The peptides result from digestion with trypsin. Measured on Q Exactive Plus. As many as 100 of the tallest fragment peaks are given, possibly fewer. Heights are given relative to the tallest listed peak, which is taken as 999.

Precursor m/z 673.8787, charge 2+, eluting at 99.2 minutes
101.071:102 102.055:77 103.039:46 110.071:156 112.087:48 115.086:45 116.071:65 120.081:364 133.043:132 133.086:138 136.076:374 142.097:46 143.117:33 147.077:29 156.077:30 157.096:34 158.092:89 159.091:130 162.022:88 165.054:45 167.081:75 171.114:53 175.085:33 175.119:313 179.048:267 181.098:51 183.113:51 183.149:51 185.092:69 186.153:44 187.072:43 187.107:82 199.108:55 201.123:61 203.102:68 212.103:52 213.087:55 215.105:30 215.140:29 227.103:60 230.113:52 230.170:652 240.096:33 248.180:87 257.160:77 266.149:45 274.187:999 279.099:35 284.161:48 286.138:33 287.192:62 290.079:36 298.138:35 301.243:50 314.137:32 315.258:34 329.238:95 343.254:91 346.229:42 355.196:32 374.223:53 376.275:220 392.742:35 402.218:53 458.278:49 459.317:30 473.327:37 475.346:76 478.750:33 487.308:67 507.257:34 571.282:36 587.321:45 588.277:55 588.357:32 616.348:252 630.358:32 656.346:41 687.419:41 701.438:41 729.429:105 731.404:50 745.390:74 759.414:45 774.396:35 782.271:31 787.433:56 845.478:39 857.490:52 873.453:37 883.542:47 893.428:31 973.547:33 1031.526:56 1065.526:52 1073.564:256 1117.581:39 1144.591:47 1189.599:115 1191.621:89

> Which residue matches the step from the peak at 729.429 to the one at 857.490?
Taking the difference yields 128.061, in agreement with glutamine (Q), residue mass 128.059.

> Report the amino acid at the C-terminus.
Arginine, written R.

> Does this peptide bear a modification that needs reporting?
Yes. What should be reported: a TMT 6/10/11-plex tag on the N-terminus.

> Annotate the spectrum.
175.119 y1 +R, 274.187 y2 +V, 731.404 y6, 287.192 b1 +(tmt)-G, 374.223 b2 +S, 487.308 b3 +L, 616.348 b4 +E, 729.429 b5 +L, 857.490 b6 +Q, 1073.564 b8 +TD, 158.092 y1-NH3, 257.160 y2-NH3, 478.750 y8-NH3^2, 346.229 a2, 459.317 a3, 588.357 a4, 701.438 a5, 101.071 immonium Q, 102.055 immonium E, 112.087 immonium R-NH3, 230.170 whole tag

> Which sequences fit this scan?
- (tmt)-GSLELQTDVR 0.99

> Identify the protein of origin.
BPI fold containing family A member 2 (BPIFA2, F7DU87), residues 148 to 157 (other genes whose proteins hold it: 1).